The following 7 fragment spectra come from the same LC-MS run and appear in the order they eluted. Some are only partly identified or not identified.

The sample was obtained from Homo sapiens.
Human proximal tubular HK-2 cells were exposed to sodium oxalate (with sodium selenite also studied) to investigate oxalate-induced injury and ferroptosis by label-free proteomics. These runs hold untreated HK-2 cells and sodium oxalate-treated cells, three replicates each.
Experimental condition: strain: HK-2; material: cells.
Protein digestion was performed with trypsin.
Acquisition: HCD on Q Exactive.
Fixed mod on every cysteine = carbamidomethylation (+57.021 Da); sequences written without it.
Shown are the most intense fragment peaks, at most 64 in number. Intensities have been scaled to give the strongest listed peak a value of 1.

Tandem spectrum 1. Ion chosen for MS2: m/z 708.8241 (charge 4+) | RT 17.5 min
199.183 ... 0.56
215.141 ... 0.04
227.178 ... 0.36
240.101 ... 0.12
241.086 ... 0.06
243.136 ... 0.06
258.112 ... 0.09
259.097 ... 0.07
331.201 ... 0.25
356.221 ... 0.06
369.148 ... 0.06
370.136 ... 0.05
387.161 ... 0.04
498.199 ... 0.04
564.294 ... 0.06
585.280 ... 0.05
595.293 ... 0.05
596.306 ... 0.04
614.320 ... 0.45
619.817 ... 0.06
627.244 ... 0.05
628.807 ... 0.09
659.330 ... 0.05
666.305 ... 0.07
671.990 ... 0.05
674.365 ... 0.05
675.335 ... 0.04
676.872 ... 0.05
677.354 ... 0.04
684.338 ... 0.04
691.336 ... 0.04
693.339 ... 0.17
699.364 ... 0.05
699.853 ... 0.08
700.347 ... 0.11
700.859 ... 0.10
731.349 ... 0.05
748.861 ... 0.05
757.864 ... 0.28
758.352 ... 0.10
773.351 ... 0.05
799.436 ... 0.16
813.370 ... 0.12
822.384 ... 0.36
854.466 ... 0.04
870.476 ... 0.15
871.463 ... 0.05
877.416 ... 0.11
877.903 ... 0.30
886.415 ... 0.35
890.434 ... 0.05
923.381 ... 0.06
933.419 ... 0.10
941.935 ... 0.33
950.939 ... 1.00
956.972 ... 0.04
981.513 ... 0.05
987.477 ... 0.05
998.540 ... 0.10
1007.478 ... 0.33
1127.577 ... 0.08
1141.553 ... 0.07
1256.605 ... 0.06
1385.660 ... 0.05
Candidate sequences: {"HHVELDQQNGEVDGHTICQHCYR": 0.60}
Peak assignments: 731.349 is b6 | 773.351 is y12²⁺ | 923.381 is y15²⁺ | 987.477 is b8

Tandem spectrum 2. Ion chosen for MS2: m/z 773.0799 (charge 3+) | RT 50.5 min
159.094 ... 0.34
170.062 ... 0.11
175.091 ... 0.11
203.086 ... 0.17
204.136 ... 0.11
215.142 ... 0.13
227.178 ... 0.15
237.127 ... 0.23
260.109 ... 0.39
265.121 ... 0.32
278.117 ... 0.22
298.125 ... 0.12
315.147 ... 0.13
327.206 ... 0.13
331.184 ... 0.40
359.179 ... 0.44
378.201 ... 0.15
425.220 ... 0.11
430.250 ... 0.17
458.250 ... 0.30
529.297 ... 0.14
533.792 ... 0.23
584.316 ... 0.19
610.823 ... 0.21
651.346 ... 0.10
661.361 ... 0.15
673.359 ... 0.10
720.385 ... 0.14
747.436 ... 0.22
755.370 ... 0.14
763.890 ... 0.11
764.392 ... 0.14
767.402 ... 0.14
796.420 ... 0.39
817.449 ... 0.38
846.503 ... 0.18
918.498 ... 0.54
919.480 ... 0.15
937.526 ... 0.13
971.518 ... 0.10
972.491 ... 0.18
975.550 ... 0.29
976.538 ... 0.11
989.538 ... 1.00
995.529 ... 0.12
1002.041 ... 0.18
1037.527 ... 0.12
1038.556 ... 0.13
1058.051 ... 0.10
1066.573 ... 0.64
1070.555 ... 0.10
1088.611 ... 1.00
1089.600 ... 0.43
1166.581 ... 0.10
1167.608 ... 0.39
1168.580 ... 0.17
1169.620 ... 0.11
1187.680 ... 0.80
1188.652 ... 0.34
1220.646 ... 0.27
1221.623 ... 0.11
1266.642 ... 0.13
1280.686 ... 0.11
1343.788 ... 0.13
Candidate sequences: {"WQEGLKDDEKLEVSELATVK": 0.90}
Peak assignments: 159.094 is imm(W) | 298.125 is b2-NH3 | 315.147 is b2 | 747.436 is y7 | 767.402 is parent-NH3³⁺ | 846.503 is y8 | 937.526 is y17²⁺ | 975.550 is y9 | 1002.041 is y18²⁺ | 1088.611 is y10
Likely interfering peptide: AMGVVVATGVNTEIGK (2+), giving 203.086 is b2 | 204.136 is y2 | 260.109 is b3 | 359.179 is b4 | 458.250 is b5 | 661.361 is y6 | 817.449 is y8 | 918.498 is y9 | 989.538 is y10 | 1187.680 is y12

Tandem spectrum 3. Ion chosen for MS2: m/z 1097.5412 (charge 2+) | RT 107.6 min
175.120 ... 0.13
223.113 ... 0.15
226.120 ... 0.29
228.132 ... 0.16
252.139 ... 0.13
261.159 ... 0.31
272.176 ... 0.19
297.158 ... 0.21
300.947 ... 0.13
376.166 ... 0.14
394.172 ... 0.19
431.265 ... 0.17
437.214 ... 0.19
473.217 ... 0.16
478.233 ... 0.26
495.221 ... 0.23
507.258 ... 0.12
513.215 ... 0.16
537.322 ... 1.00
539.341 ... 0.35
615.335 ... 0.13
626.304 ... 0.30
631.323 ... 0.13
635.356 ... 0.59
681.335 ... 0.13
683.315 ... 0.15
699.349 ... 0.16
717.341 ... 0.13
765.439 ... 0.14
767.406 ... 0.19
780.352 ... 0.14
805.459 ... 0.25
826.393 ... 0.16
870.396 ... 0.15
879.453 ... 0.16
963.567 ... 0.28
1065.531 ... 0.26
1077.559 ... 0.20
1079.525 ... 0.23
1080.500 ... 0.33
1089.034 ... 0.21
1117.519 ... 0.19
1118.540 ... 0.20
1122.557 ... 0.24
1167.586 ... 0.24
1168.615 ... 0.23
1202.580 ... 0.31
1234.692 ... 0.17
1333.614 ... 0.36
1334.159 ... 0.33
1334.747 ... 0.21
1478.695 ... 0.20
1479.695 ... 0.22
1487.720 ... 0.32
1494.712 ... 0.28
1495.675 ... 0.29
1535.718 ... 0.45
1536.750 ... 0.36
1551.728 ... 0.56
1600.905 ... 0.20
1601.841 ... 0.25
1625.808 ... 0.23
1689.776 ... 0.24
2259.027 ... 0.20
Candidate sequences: {"GIGMGNIGPAGM(ox)GMEGIGFGINK": 0.90}
Peak assignments: 226.120 is internal GPA | 228.132 is b3 | 261.159 is y2 | 431.265 is y4 | 513.215 is b6-NH3 | 626.304 is b7-NH3 | 635.356 is y6 | 683.315 is b8-NH3 | 805.459 is y8 | 1065.531 is y10 | 1089.034 is parent-NH3²⁺ | 1122.557 is y11 | 1494.712 is y15 | 1551.728 is y16

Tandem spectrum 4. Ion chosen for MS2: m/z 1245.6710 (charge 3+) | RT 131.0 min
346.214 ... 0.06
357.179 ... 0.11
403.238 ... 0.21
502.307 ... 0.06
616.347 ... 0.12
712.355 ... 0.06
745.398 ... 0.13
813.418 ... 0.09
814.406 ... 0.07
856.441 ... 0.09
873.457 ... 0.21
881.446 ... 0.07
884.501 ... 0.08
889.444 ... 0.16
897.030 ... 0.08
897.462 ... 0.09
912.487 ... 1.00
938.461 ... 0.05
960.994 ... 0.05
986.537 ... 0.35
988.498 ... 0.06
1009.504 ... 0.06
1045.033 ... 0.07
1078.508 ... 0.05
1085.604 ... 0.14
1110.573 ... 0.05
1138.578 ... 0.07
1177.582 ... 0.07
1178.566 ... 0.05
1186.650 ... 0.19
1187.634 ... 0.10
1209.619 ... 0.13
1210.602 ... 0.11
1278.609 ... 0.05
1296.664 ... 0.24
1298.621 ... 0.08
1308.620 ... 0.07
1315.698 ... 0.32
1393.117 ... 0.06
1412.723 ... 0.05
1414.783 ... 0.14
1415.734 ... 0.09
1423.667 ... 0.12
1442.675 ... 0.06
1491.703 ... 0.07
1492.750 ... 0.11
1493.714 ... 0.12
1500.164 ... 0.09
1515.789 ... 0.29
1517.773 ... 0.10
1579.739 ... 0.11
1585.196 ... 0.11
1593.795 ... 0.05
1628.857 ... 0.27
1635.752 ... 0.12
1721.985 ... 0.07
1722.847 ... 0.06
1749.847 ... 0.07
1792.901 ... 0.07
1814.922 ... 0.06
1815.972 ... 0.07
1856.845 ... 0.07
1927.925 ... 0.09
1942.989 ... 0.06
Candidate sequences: {"VVEREEAVPEASPVTQAGASVITVETVIQENVGAQK": 0.99}
Peak assignments: 346.214 is y3 | 403.238 is y4 | 502.307 is y5 | 616.347 is y6 | 745.398 is y7 | 813.418 is b7 | 873.457 is y8 | 912.487 is b8 | 960.994 is b19²⁺ | 986.537 is y9 | 1045.033 is b21-H2O²⁺ | 1085.604 is y10 | 1110.573 is b22²⁺ | 1138.578 is b10 | 1186.650 is y11 | 1209.619 is b11 | 1278.609 is b12-H2O | 1296.664 is b12 | 1315.698 is y12 | 1414.783 is y13 | 1492.750 is b14 | 1515.789 is y14 | 1593.795 is b15 | 1628.857 is y15 | 1792.901 is b17

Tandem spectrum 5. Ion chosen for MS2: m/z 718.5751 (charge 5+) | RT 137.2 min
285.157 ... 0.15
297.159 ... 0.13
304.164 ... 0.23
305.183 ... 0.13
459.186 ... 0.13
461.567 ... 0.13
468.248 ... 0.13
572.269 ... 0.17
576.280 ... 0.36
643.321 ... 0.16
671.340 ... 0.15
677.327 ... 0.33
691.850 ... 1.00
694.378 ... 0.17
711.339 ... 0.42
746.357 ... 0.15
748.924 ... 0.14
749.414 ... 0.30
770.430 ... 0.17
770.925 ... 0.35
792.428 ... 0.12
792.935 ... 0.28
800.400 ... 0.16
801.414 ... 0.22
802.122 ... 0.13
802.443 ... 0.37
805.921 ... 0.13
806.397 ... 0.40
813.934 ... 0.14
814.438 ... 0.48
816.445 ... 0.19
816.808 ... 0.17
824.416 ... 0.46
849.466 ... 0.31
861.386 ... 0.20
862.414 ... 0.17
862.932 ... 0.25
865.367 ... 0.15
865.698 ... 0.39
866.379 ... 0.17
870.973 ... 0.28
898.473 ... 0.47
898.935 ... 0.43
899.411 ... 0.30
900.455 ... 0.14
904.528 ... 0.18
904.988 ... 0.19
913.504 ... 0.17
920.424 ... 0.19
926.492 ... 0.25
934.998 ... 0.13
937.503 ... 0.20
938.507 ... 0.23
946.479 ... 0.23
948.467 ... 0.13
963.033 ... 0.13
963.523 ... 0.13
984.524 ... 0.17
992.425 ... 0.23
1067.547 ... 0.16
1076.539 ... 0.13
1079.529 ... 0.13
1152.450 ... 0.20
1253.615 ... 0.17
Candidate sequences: {"AHVESFNYAVHEGLGLAVQAIPPFEFAFKDER": 0.60}
Peak assignments: 304.164 is y2 | 461.567 is y11³⁺ | 643.321 is y10²⁺ | 677.327 is y5-NH3 | 691.850 is y11²⁺ | 806.397 is b15²⁺ | 862.932 is b16²⁺
Likely interfering peptide: NSEQIVEVGEELINEYASK (3+), giving 305.183 is y3 | 459.186 is b4 | 468.248 is y4 | 671.340 is b6 | 711.339 is y6 | 937.503 is y8

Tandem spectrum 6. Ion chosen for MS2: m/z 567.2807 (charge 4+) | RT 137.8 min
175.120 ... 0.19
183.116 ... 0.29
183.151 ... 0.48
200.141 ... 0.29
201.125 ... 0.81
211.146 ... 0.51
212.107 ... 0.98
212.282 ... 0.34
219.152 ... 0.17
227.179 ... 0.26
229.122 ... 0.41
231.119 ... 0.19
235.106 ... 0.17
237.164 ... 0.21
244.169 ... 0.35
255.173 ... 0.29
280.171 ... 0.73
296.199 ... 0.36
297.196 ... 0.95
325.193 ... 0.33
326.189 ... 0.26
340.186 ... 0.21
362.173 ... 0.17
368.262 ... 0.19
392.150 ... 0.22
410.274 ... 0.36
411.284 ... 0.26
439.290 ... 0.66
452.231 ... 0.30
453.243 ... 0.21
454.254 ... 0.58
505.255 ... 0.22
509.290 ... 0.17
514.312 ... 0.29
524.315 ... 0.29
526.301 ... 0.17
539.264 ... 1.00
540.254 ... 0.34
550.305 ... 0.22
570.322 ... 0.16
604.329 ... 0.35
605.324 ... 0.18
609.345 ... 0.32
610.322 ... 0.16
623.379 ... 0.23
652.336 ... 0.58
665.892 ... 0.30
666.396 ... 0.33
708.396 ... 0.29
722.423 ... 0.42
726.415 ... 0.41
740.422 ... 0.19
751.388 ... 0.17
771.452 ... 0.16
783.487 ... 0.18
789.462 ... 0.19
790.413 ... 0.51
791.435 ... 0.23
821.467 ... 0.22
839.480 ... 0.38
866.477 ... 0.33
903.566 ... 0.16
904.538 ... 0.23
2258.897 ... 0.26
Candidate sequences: {"VFDFELSSQDMTTLLSYNR": 0.90}
Peak assignments: 175.120 is y1 | 219.152 is a2 | 362.173 is b3 | 452.231 is y3 | 539.264 is y4 | 652.336 is y5 | 866.477 is y7

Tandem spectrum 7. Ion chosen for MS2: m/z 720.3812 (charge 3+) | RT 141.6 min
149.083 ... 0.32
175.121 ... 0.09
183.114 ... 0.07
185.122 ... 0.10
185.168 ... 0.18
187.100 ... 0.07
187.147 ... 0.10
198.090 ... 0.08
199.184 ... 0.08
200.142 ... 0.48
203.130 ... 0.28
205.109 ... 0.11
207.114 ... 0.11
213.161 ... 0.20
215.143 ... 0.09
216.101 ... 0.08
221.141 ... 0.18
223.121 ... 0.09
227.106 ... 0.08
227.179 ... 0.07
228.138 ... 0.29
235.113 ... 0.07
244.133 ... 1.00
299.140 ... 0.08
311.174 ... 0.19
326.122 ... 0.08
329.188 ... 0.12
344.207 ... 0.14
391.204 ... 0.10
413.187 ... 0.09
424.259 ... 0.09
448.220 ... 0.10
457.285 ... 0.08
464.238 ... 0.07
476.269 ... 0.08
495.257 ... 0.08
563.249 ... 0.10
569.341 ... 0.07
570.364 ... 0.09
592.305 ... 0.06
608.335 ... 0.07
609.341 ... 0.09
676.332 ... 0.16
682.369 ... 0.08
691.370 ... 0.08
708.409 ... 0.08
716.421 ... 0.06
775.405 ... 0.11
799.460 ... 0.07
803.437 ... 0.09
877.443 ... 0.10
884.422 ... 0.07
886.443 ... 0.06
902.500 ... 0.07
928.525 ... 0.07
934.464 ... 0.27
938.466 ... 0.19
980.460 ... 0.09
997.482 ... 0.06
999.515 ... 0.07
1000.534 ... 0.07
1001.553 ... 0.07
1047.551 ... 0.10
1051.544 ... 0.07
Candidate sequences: {"AYFILDEFLLGGEVQETSK": 0.90}
Peak assignments: 207.114 is a2 | 235.113 is b2 | 464.238 is y4 | 495.257 is b4 | 592.305 is y5 | 691.370 is y6 | 877.443 is y8 | 934.464 is y9 | 999.515 is b8 | 1047.551 is y10